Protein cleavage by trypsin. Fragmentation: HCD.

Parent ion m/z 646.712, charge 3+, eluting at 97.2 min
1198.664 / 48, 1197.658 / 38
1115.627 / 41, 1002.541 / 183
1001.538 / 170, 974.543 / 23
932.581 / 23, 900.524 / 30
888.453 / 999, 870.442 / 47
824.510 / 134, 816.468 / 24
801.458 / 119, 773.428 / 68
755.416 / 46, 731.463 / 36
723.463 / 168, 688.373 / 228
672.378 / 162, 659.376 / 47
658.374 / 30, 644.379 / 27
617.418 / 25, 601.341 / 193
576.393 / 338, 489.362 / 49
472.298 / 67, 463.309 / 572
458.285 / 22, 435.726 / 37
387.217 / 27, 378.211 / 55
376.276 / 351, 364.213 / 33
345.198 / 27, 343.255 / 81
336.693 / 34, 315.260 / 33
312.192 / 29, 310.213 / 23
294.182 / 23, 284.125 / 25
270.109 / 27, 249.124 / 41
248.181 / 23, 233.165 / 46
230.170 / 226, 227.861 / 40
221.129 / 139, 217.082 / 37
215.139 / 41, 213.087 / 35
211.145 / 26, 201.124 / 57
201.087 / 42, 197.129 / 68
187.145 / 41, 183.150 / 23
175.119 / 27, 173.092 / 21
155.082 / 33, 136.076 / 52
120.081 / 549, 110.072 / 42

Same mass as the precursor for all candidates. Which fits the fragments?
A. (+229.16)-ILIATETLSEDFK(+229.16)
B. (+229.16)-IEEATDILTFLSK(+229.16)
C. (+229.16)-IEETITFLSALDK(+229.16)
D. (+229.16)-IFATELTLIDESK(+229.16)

The answer is B, (+229.16)-IEEATDILTFLSK(+229.16). Totals of matched b and y ions: 2 for A, 12 for B, 4 for C and 3 for D.

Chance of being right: 0.99
Assigned peaks:
- y1, 376.276
- y2, 463.309
- y3, 576.393
- y4, 723.463
- y5, 824.510
- b1, 343.255
- b2, 472.298
- b3, 601.341
- b4, 672.378
- b5, 773.428
- b6, 888.453
- b7, 1001.538
- b5-18, 755.416
- b6-18, 870.442
- b9-18, 1197.658
- a1, 315.260
- a4, 644.379
- internal AT-18, 155.082
- internal AT, 173.092
- internal LT-28, 187.145
- internal LT-18, 197.129
- internal EA, 201.087
- internal LS, 201.124
- internal LT, 215.139
- internal TD, 217.082
- internal TF-28, 221.129
- internal TF, 249.124
- immonium F, 120.081
- cleaved tag, 230.170
- b7 13C, 1002.541
- b9-18 13C, 1198.664